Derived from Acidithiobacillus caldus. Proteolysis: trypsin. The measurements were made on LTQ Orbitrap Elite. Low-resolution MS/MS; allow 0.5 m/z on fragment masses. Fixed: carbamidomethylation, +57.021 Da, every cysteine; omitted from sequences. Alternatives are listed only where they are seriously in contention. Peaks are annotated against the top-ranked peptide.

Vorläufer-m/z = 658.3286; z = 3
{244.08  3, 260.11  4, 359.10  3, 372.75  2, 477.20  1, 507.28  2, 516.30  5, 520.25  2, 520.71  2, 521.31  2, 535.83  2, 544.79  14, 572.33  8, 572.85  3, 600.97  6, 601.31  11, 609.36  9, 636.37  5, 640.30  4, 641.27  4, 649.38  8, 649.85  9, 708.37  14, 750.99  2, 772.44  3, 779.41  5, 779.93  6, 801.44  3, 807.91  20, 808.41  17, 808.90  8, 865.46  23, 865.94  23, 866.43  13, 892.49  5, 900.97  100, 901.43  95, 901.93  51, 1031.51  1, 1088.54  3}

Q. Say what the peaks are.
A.
y2 +LK: 260.11
y5 +LLD: 601.31
y9^2: 572.33
y13^2: 779.41
y14^2 +G: 807.91
y15^2 +D: 865.46
y16^2 +A: 900.97
y16^3: 600.97
b3 +TAA: 244.08
b4 +D: 359.10

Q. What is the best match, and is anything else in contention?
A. TAADGGNQDAREWLLDLK [almost certain]

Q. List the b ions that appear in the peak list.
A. b3 and b4.

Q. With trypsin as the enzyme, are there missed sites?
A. The sequence shows 1: after R11.

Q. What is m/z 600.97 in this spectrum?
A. You are looking at y16^3 at m/z 600.97, which corresponds to the last 16 residues (ADGGNQDAREWLLDLK), charge 3+.